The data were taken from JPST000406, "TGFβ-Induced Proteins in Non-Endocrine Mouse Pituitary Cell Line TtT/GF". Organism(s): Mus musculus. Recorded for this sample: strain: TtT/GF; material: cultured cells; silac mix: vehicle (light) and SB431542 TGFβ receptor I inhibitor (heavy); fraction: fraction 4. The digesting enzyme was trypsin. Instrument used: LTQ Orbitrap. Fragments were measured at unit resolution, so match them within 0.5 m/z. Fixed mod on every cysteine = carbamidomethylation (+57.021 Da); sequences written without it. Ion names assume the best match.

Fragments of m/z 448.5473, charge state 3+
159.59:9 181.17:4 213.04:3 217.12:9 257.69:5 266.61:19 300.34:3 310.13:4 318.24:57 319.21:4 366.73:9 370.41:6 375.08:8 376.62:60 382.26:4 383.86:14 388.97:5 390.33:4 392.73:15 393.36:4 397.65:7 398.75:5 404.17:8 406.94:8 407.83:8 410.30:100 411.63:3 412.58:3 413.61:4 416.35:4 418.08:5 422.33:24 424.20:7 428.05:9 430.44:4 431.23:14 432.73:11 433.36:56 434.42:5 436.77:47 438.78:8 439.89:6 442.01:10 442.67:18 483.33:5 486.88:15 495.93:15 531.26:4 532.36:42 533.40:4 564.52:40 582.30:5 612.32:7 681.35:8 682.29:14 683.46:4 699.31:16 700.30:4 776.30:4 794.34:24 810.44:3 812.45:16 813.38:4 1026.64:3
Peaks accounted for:
y1: 181.17
y2: 318.24
y2++: 159.59
y3: 433.36
y4: 532.36
y4++: 266.61
y6++: 366.73
y7++: 431.23
y8++: 495.93
y9++: 564.52
y9+++: 376.62
y10+++: 410.30
b2: 217.12
b4: 483.33
b5: 612.32
b6: 699.31
b7: 812.45
b7++: 406.94
b10++: 582.30
y3-NH3: 416.35
y7-H2O++: 422.33
y8-H2O++: 486.88
b7-H2O: 794.34
parent-H2O+++: 442.67
y3 M+1: 434.42
y4 M+1: 533.40
b6 M+1: 700.30
b7 M+1: 813.38
Sequence: DTHEESLVDHR(+6) (prob. 99%)
Error: -0.6 ppm | Neutral mass: 1342.620 Da